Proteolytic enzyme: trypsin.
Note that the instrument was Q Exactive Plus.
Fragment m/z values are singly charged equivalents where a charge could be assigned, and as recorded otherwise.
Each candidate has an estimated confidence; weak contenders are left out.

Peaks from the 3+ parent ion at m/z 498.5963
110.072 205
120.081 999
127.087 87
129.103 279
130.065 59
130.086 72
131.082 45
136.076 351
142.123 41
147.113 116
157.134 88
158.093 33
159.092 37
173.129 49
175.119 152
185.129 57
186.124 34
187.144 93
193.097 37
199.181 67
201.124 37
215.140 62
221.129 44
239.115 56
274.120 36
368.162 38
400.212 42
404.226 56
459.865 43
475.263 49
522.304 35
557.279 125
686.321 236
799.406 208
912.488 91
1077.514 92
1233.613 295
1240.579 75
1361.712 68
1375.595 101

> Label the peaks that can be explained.
y1 +R (175.119), y5 (557.279), y6 +E (686.321), y7 +L (799.406), y8 +L (912.488), b2 +LT (215.140), y1-NH3 (158.093), a2 (187.144), internal FGY (368.162), H immonium (110.072), F immonium (120.081), Y immonium (136.076)

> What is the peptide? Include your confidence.
LTFGYLLESAHSR - almost certain, 99%

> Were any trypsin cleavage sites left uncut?
No, none.

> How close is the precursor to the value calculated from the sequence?
theoretical_mz=498.5964; error=-0.2 ppm.